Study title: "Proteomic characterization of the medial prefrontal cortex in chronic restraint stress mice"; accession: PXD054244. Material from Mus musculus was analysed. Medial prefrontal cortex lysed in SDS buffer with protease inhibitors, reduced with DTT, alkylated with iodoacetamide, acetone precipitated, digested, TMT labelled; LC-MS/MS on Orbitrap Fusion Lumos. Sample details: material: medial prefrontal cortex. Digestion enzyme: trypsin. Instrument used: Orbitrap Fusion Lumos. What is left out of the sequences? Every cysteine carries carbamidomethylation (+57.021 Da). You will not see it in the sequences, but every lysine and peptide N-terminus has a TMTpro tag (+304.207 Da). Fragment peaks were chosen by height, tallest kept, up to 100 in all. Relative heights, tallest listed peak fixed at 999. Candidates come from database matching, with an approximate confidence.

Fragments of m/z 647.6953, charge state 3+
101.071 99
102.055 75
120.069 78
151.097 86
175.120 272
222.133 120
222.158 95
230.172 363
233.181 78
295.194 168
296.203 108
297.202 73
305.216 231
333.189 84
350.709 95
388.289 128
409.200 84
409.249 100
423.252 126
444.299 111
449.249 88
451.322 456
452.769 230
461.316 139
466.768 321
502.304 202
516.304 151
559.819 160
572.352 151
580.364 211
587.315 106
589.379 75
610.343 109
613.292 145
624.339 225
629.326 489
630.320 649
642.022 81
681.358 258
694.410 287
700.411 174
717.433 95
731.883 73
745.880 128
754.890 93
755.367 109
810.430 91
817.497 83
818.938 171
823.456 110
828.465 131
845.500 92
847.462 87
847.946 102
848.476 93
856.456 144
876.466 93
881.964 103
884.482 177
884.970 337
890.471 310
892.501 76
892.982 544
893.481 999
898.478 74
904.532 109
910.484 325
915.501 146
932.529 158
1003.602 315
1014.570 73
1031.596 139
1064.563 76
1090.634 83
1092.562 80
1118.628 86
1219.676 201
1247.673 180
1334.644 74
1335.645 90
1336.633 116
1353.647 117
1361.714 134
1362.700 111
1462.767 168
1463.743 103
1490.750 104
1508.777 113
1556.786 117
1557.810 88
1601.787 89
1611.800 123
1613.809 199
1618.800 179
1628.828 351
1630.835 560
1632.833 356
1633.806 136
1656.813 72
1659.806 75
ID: RQQQSVSENEK, probability 99%
Precursor error: +3.5 ppm; Explained intensity: 38%; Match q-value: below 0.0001; From protein: Apoptosis-stimulating of p53 protein 1 (Ppp1r13b, Q62415); Location: 165-175; Observed mass: 1940.064 Da; Stretches of unproven order: none
Marked peaks: 101.071 = immonium Q, 102.055 = immonium E, 295.194 = b2++, 305.216 = cleaved tag, 350.709 = b3-NH3++, 423.252 = b4++, 451.322 = y1, 461.316 = b1, 466.768 = b5++, 516.304 = b6++, 559.819 = b7++, 572.352 = b2-NH3, 580.364 = y2, 589.379 = b2, 624.339 = b8++, 642.022 = p-NH3+++, 681.358 = b9++, 694.410 = y3, 700.411 = b3-NH3, 717.433 = b3, 731.883 = y10-H2O++, 745.880 = b10++, 817.497 = a4, 823.456 = y4, 828.465 = b4-NH3, 845.500 = b4, 904.532 = a5, 910.484 = y5, 915.501 = b5-NH3, 932.529 = b5, 1003.602 = a6, 1014.570 = b6-NH3, 1031.596 = b6, 1090.634 = a7, 1118.628 = b7, 1219.676 = a8, 1247.673 = b8, 1361.714 = b9, 1462.767 = y10-H2O, 1463.743 = y10-NH3, 1490.750 = b10